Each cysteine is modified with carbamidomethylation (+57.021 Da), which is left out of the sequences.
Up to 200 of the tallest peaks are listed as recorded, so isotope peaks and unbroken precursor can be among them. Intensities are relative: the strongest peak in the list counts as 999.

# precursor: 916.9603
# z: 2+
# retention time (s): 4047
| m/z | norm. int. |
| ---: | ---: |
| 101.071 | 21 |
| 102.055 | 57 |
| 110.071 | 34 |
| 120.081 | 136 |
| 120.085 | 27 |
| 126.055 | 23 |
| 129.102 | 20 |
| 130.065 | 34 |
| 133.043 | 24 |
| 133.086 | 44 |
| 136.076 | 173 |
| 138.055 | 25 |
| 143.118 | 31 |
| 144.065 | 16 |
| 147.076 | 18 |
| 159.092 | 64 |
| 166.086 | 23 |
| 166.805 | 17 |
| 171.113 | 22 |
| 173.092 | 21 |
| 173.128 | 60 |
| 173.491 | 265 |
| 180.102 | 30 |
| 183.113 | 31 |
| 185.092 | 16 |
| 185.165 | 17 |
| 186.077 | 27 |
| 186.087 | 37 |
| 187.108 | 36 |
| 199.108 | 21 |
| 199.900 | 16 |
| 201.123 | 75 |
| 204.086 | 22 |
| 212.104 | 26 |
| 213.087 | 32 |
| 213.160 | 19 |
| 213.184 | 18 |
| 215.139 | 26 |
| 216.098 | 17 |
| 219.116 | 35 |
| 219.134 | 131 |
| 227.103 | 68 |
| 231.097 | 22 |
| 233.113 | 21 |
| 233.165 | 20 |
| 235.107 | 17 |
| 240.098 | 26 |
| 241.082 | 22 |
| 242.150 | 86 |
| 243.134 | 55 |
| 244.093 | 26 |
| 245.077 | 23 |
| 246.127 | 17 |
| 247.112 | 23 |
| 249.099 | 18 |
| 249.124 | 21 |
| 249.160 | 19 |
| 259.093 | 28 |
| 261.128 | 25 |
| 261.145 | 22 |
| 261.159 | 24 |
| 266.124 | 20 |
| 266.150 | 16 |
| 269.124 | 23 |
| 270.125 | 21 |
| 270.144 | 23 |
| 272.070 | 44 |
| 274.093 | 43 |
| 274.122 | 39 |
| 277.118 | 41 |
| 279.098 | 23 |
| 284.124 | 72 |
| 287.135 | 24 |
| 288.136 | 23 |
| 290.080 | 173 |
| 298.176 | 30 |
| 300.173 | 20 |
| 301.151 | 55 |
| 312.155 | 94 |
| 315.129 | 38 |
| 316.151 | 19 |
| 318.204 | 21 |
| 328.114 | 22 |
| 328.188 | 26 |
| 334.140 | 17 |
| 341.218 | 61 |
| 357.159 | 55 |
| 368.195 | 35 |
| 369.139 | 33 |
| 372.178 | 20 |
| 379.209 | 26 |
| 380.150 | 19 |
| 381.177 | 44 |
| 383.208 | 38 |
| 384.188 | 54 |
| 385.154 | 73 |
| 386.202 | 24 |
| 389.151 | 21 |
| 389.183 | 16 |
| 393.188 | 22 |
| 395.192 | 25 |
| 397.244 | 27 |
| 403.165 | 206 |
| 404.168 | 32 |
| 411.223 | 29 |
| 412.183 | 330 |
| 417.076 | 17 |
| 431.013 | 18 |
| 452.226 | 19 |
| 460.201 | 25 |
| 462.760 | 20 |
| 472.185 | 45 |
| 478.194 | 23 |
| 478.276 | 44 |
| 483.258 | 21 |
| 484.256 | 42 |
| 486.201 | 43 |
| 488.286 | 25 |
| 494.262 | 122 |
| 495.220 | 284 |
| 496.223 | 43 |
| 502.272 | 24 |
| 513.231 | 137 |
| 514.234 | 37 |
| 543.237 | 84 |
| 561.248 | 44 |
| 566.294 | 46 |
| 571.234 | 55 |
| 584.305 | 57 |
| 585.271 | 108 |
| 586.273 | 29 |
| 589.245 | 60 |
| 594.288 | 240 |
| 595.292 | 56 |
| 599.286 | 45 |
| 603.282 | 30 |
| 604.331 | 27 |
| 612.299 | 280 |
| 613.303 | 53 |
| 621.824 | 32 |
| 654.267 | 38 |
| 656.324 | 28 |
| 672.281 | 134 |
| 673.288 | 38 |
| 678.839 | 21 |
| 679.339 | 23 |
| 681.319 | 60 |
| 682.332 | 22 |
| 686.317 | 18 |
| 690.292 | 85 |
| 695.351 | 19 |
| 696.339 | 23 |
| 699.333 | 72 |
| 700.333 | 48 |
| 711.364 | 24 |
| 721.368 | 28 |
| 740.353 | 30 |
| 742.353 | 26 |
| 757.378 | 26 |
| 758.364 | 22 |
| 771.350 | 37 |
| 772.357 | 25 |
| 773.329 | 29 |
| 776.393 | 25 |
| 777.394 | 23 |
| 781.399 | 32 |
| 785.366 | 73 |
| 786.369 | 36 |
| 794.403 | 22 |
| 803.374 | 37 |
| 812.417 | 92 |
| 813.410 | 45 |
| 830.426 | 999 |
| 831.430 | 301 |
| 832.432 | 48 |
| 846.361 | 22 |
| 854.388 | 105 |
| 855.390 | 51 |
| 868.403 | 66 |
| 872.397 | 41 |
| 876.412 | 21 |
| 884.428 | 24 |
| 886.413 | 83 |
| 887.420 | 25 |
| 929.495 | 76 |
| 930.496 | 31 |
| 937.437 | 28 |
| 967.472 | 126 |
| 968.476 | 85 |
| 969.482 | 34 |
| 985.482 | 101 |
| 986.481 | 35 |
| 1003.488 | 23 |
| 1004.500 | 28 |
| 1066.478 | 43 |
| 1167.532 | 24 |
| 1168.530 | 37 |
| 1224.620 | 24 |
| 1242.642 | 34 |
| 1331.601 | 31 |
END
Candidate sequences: {"ECIWTITVPEGQTVSL": "99%"}
Mods: only the fixed ones | Theoretical neutral mass: 1831.9026 Da | Intensity explained: 42% | Bonds covered: 10 of 15 | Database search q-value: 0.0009 | Source protein: Procollagen C-endopeptidase enhancer 1 (PCOLCE, Q15113) | Precursor neutral mass: 1831.906 Da | Order not shown by the fragments: E1-C2, P9-E10, G11-T13, S15-L16
Identified fragments: immonium Q = 101.071; a1 = 102.055; immonium C(cam) = 133.043; immonium W = 159.092; y2-18 = 201.123; y2 = 219.134; internal-GQT-18 = 269.124; b2-18 = 272.070; internal-PEG = 284.124; internal-GQT = 287.135; b2 = 290.080; internal-TVP = 298.176; internal-EGQ = 315.129; y3 = 318.204; b3-18 = 385.154; internal-GQTV = 386.202; b3 = 403.165; b3+i = 404.168; internal-PEGQ = 412.183; internal-CIW = 460.201; internal-PEGQT = 513.231; internal-PEGQT+i = 514.234; a4 = 561.248; b4-18 = 571.234; b4 = 589.245; y6 = 604.331; internal-PEGQTV = 612.299; internal-PEGQTV+i = 613.303; b5-18 = 672.281; b5-18+i = 673.288; b5 = 690.292; b6-18 = 785.366; b6-18+i = 786.369; b6 = 803.374; y8-18 = 812.417; y8 = 830.426; y8+i = 831.430; y8+2i = 832.432; b7-18 = 886.413; b7-18+i = 887.420; y9 = 929.495; y9+i = 930.496; b8-18 = 985.482; b8-18+i = 986.481; b8 = 1003.488; b8+i = 1004.500

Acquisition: Sample origin: Homo sapiens. Sample conditions: strain: SH-SY5Y; material: conditioned culture medium (secretome); genotype: wild type; medium: serum-free RPMI. The peptides result from digestion with trypsin. These are HCD spectra acquired on Orbitrap Fusion.